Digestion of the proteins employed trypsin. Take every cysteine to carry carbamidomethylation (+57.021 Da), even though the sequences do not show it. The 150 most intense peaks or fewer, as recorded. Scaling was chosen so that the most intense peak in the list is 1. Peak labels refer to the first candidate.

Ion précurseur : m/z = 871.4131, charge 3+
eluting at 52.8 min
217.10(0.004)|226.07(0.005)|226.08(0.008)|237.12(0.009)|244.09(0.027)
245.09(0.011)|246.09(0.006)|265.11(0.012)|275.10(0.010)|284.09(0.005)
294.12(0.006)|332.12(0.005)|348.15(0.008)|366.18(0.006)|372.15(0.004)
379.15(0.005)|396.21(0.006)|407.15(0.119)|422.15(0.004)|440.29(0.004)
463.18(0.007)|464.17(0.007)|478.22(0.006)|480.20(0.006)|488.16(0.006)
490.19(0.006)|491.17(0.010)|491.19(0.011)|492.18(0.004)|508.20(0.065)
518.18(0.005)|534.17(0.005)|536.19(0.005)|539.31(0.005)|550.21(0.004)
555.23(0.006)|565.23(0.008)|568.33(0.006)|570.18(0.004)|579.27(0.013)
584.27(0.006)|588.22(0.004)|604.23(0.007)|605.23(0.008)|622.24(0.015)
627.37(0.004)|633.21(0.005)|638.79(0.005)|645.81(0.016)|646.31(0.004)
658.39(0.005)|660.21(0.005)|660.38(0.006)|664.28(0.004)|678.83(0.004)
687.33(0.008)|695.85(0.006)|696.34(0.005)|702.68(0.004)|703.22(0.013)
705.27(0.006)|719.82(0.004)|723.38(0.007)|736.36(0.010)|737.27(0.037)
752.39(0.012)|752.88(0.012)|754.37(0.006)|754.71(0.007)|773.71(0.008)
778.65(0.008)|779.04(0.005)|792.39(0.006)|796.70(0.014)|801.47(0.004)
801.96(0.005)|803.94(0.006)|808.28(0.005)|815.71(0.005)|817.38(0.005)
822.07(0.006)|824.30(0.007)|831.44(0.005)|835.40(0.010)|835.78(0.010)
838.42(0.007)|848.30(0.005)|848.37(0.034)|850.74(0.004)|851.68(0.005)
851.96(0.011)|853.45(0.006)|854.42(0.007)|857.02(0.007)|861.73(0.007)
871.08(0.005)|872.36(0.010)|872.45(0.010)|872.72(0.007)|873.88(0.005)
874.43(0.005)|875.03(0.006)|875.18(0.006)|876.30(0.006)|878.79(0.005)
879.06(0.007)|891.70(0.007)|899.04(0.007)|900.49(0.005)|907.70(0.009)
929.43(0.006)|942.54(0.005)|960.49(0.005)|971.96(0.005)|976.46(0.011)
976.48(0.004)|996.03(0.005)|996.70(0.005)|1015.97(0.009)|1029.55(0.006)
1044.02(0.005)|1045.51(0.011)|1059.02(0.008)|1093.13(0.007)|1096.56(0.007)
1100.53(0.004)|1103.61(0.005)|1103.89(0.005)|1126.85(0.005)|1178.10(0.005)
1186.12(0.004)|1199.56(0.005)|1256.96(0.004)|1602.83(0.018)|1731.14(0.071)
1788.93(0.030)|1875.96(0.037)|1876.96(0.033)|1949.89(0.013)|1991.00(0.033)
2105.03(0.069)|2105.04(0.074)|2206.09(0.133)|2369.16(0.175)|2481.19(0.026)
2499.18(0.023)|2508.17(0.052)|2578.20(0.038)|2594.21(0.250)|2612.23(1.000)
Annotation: 226.08 is b2-H2O | 244.09 is b2 | 245.09 is b2 isotope | 379.15 is a3 | 407.15 is b3 | 478.22 is y4 | 480.20 is a4 | 490.19 is b4-H2O | 491.19 is b4-NH3 | 508.20 is b4 | 579.27 is y5 | 604.23 is b5-H2O | 622.24 is b5 | 687.33 is y13-NH3^2+ | 695.85 is y13^2+ | 696.34 is y13^2+ isotope | 737.27 is b6 | 752.39 is y14^2+ | 824.30 is b7 | 848.37 is y8 | 976.46 is y9 | 1044.02 is y20-H2O^2+ | 1602.83 is y15 | 1788.93 is y17 | 1875.96 is y18 | 1876.96 is y18 isotope | 1991.00 is y19 | 2105.04 is y20 | 2206.09 is y21 | 2369.16 is y22 | 2481.19 is y23-NH3 | 2612.23 is parent
Interpretation: NEYTNDSSVVLTDVVKPGDTMEAK
ID confidence: 90%
Other contenders: -
Modified residues: none | Formula: C110H178N28O43S | Theoretical neutral mass: 2611.2323 Da | Share of listed intensity explained: 62% | Bond coverage: 13 of 23 | Neutral mass: 2611.217 Da | Residues whose order the peaks leave open: N1-E2, S8-V9, T12-V15, P17-D19, M21-K24